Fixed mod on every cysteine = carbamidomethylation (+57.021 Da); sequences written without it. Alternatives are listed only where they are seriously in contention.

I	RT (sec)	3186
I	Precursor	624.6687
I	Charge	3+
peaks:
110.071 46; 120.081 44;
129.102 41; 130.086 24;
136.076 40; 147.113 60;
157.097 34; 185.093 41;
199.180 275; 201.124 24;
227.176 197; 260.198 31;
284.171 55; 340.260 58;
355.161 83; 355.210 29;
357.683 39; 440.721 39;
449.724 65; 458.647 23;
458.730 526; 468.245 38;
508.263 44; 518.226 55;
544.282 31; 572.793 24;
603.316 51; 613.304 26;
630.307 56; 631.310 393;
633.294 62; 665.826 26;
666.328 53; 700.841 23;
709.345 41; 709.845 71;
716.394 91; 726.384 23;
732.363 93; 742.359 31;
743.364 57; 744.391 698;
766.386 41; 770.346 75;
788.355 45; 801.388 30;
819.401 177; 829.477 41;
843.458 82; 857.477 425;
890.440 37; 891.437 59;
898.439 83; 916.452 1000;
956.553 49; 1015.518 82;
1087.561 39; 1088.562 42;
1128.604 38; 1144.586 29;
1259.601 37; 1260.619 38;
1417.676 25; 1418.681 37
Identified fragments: y1 +K = 147.113, y2 +H = 284.171, y3 +A = 355.210, y6 +TFE = 732.363, y7 +S = 819.401, y8 +P = 916.452, y8++ = 458.730, y9 +V = 1015.518, y9++ = 508.263, y10 +I = 1128.604, b5 = 468.245, b6 +Y = 631.310, b7 +I = 744.391, b8 +I = 857.477, b9 +V = 956.553, y1-H2O = 129.102, y1-NH3 = 130.086, y6-H2O++ = 357.683, y7-H2O = 801.388, y8-H2O = 898.439, y8-H2O++ = 449.724, b6-H2O = 613.304, b7-H2O = 726.384, a6 = 603.316, a7 = 716.394, a8 = 829.477, int PS-CO = 157.097, int PS = 185.093, int II-CO = 199.180, int II = 227.176, int PAGE = 355.161, int PAGEY = 518.226, immonium H = 110.071, immonium F = 120.081, immonium Y = 136.076
Matches:
1) LPAGEYIIVPSTFEAHK (prob. 0.99)
Molecular formula: C88H134N20O25
Mass error: +0.7 ppm
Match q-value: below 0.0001
Residues whose order the peaks leave open: L1-E5, T12-E14

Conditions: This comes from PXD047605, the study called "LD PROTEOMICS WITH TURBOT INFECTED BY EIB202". The sample originates from Scophthalmus maximus. Recorded for this sample: material: liver lipid droplets; time: 48 hours post-injection; treatment: PBS injection (control). Protein digestion was performed with trypsin. How were the spectra acquired? On Q Exactive HF, using HCD.